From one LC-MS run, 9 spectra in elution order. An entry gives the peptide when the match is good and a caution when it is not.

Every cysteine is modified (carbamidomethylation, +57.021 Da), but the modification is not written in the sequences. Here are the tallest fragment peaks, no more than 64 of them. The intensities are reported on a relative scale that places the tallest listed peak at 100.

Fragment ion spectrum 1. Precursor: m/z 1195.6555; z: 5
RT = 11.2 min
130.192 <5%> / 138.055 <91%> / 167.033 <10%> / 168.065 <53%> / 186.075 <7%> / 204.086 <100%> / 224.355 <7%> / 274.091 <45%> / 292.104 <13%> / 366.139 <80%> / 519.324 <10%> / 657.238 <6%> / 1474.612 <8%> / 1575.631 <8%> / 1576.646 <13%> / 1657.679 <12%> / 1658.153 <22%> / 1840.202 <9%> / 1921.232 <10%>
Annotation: none made
Candidate: no peptide assigned

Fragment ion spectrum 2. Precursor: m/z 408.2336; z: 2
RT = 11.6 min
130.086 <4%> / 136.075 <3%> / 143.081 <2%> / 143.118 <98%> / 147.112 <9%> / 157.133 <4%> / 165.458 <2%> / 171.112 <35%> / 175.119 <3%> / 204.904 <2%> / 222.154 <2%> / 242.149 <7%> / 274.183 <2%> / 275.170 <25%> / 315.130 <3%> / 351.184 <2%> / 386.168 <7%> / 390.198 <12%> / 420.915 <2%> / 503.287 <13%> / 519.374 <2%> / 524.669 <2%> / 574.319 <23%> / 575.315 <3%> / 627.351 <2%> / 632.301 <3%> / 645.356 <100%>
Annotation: 147.112 is y1, 275.170 is y3, 390.198 is y4, 574.319 is y6, 645.356 is y7, 171.112 is b2, 242.149 is b3, 130.086 is y1-NH3, 627.351 is y7-H2O, 143.118 is a2, 143.081 is internal-AA
Candidate: AVAALDGAK
Assignment confidence: secure
Molecular formula: C35H62N10O12; Share of listed intensity explained: 85%; Protein: Cystathionine gamma-lyase (CTH, P32929); Species: Homo sapiens

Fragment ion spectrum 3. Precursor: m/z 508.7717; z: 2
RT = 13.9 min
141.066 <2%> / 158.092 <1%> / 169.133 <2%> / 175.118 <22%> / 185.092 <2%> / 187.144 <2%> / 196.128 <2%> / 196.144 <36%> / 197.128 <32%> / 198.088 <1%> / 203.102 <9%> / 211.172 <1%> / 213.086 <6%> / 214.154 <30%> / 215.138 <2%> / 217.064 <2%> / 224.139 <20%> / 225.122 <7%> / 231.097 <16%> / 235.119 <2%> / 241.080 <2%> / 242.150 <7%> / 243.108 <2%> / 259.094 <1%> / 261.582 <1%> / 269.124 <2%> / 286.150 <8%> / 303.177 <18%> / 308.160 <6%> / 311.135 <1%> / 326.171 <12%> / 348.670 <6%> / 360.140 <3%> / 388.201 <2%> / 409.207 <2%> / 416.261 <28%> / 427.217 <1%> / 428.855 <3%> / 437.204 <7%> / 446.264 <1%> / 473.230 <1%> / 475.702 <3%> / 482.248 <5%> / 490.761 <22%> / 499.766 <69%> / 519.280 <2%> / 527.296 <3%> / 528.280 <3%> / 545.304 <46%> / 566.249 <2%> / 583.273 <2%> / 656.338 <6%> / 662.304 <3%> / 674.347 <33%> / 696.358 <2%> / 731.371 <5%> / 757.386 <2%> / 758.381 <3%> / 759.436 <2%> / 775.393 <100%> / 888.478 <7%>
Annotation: 175.118 is y1, 303.177 is y2, 416.261 is y3, 545.304 is y4, 674.347 is y5, 775.393 is y6, 388.201 is y6^2, 888.478 is y7, 242.150 is b2, 158.092 is y1-NH3, 286.150 is y2-NH3, 527.296 is y4-H2O, 528.280 is y4-NH3, 656.338 is y5-H2O, 757.386 is y6-H2O, 224.139 is b2-H2O, 225.122 is b2-NH3, 326.171 is b3-NH3, 583.273 is b5-H2O, 696.358 is b6-H2O, 214.154 is a2, 499.766 is precursor-H2O^2, 187.144 is internal-LT-CO, 197.128 is internal-LT-H2O, 203.102 is internal-TE-CO, 213.086 is internal-TE-H2O, 215.138 is internal-LT, 231.097 is internal-TE, 241.080 is internal-EE-H2O, 259.094 is internal-EE, 360.140 is internal-TEE
Candidate: QLTEEIQR
Assignment confidence: secure
Molecular formula: C42H73N13O16; Share of listed intensity explained: 79%; Protein: Legumain (LGMN, Q99538); Species: Homo sapiens

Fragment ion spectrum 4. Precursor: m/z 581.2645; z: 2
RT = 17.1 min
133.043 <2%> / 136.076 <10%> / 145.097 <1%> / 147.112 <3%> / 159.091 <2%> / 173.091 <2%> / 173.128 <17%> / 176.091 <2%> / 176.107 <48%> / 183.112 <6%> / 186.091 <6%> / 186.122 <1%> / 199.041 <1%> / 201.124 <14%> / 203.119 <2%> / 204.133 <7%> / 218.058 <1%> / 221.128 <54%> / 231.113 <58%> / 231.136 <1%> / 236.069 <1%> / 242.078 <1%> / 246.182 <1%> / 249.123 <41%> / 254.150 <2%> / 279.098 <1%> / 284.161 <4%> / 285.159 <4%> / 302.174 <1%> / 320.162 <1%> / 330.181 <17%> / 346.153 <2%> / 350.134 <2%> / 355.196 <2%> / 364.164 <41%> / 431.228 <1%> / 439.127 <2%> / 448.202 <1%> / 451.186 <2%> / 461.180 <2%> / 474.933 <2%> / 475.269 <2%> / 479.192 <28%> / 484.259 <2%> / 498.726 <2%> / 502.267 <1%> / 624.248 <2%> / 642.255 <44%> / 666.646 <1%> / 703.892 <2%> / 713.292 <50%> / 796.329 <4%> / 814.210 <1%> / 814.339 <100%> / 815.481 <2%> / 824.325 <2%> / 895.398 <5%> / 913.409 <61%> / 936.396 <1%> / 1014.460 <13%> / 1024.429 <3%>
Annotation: 147.112 is y1, 204.133 is y2, 364.164 is y3, 479.192 is y4, 642.255 is y5, 713.292 is y6, 814.339 is y7, 913.409 is y8, 1014.460 is y9, 249.123 is b2, 186.122 is y2-H2O, 346.153 is y3-H2O, 461.180 is y4-H2O, 624.248 is y5-H2O, 796.329 is y7-H2O, 895.398 is y8-H2O, 448.202 is y8-H2O^2, 498.726 is y9-H2O^2, 231.113 is b2-H2O, 330.181 is b3-H2O, 431.228 is b4-H2O, 502.267 is b5-H2O, 221.128 is a2, 145.097 is internal-TA-CO, 173.091 is internal-TA, 173.128 is internal-TV-CO, 183.112 is internal-TV-H2O, 201.124 is internal-TV, 218.058 is internal-CG, 279.098 is internal-YD, 350.134 is internal-AYD, 439.127 is internal-YDC, 451.186 is internal-TAYD, 133.043 is immonium C(cam), 136.076 is immonium Y
Candidate: FTVTAYDCGK
Assignment confidence: secure
Molecular formula: C51H76N12O17S; Share of listed intensity explained: 86%; Protein: Calsyntenin-3 (CLSTN3, Q9BQT9); Species: Homo sapiens

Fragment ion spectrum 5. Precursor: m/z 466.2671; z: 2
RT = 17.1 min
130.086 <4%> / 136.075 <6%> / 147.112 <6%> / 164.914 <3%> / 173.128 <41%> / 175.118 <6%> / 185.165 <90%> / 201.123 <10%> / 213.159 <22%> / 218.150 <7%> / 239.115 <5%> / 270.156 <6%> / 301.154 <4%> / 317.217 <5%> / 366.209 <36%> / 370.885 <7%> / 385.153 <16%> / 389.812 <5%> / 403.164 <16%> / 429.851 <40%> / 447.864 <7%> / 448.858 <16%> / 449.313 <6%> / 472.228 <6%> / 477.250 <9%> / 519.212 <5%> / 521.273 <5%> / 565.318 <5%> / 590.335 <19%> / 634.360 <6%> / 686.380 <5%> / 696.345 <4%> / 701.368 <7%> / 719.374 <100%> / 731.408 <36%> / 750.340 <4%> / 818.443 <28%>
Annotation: 147.112 is y1, 218.150 is y2, 317.217 is y3, 477.250 is y4, 590.335 is y5, 719.374 is y6, 818.443 is y7, 213.159 is b2, 130.086 is y1-NH3, 201.123 is y2-NH3, 701.368 is y6-H2O, 185.165 is a2, 385.153 is internal-ELC-H2O, 403.164 is internal-ELC
Candidate: LVELCVAK
Assignment confidence: secure
Molecular formula: C41H74N10O12S; Share of listed intensity explained: 56%

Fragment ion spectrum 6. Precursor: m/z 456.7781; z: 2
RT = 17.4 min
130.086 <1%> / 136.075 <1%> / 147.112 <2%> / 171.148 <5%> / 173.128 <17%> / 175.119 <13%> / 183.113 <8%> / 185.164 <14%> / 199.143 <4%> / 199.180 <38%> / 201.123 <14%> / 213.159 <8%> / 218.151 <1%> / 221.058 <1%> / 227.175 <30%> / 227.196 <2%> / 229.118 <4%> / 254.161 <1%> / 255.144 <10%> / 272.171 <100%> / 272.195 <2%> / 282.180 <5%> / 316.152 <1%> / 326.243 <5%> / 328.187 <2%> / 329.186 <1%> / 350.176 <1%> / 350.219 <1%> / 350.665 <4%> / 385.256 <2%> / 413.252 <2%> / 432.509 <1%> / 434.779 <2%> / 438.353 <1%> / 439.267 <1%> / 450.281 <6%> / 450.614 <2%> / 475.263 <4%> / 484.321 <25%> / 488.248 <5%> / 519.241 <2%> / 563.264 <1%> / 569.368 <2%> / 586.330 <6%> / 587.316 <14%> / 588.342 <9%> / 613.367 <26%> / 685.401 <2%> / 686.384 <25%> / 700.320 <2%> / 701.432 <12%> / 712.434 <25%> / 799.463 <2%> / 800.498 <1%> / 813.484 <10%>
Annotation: 175.119 is y1, 272.171 is y2, 385.256 is y3, 484.321 is y4, 613.367 is y5, 712.434 is y6, 813.484 is y7, 201.123 is b2, 254.161 is y2-H2O, 255.144 is y2-NH3, 183.113 is b2-H2O, 282.180 is b3-H2O, 173.128 is a2, 272.195 is a3, 185.164 is internal-VI-CO, 213.159 is internal-VI, 229.118 is internal-VE, 328.187 is internal-VEV
Candidate: VTVEVIPR
Assignment confidence: secure
Molecular formula: C41H73N11O12; Share of listed intensity explained: 58%; Protein: Prothrombin (F2, P00735); Species: Bos taurus

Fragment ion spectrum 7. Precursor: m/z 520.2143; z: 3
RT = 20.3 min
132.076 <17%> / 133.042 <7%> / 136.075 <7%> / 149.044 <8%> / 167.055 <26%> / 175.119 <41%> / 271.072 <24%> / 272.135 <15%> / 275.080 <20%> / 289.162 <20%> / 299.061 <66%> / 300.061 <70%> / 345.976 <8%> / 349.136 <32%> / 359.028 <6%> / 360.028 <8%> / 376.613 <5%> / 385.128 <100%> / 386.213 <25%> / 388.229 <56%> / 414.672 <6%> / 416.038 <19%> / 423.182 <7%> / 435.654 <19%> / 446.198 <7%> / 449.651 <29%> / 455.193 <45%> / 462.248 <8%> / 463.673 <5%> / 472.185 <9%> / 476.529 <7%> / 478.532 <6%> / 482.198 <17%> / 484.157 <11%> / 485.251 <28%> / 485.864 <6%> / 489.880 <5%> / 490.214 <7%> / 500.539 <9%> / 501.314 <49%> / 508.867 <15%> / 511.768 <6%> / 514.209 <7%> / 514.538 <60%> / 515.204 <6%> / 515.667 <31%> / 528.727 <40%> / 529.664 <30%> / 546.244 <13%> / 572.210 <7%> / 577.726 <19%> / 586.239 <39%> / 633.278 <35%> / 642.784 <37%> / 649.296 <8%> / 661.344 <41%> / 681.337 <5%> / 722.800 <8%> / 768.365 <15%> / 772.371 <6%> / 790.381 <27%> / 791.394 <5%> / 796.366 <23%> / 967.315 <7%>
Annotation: none made
Candidate: none found

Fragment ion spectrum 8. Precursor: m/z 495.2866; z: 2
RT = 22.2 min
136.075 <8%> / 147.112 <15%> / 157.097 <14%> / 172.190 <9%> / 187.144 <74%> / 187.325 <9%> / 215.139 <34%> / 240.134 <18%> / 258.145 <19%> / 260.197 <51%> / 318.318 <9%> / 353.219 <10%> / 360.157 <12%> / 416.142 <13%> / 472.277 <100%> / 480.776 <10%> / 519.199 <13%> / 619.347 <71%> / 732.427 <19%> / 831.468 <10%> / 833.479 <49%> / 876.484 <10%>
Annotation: 147.112 is y1, 260.197 is y2, 472.277 is y4, 619.347 is y5, 732.427 is y6, 833.479 is y7, 157.097 is b2, 258.145 is b3, 240.134 is b3-H2O, 353.219 is b4-H2O, 187.144 is internal-TL-CO, 215.139 is internal-TL, 360.157 is internal-FPD
Candidate: GVTLFPDIK
Assignment confidence: secure
Molecular formula: C47H76N10O13; Share of listed intensity explained: 84%; Protein: Calsyntenin-2 (CLSTN2, Q9H4D0); Species: Homo sapiens

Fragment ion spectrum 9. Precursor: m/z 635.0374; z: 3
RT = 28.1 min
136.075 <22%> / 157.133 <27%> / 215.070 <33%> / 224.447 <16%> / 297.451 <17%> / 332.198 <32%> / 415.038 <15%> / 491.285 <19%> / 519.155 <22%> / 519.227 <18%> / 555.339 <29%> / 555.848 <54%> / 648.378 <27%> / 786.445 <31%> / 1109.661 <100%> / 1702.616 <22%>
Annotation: 786.445 is y7, 1109.661 is y10, 555.339 is y10^2, 648.378 is y11^2, 332.198 is b3, 157.133 is a2, 136.075 is immonium Y
Candidate: IAFLYWPLLESARPVK
Assignment confidence: probable
Molecular formula: C94H143N21O21; Share of listed intensity explained: 55%; Protein: Calsyntenin-3 (CLSTN3, Q9BQT9); Species: Homo sapiens

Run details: Taxonomy: Homo sapiens. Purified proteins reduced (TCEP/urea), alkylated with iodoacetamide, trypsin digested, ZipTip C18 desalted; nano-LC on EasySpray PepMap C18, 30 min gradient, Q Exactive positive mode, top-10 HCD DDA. The sample: strain: HEK293T; material: recombinant protein purified from conditioned medium; genotype: POGLUT2 and POGLUT3 double knockout; protein: FBN2 N-terminal fragment. The protein sample was treated with trypsin for digestion. MS instrument: Q Exactive | fragmentation: HCD.